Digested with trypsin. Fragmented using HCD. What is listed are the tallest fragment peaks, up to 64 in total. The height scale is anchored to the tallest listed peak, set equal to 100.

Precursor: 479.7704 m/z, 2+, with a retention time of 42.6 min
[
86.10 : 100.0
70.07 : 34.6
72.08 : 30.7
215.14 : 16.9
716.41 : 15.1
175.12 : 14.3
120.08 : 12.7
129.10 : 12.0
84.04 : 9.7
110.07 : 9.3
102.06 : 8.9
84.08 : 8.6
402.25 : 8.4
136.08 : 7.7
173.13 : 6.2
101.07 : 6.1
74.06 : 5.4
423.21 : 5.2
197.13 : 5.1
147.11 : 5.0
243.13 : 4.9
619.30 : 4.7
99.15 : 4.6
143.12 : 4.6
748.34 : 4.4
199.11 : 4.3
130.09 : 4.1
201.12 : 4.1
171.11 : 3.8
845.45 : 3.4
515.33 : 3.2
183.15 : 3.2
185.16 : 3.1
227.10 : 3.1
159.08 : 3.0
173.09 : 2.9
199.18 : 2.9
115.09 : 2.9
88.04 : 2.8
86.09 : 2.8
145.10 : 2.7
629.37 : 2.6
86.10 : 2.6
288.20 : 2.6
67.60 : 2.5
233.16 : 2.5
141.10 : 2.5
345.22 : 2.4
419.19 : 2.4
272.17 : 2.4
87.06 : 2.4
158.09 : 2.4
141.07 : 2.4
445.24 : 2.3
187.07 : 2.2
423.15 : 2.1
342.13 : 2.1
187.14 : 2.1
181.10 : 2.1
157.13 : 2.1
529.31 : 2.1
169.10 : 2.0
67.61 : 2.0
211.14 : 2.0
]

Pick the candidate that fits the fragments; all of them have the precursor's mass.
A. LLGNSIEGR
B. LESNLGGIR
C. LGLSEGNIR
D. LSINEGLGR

Candidate B, LESNLGGIR. Matched b and y ions per candidate: 2 for A, 9 for B, 5 for C and 5 for D.

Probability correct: 99%
Annotated peaks:
84.04	immonium E-H2O
86.10	immonium L/I
87.06	immonium N
102.06	immonium E
158.09	y1-NH3
175.12	y1
215.14	a2
243.13	b2
288.20	y2
345.22	y3
402.25	y4
515.33	y5
629.37	y6
716.41	y7
845.45	y8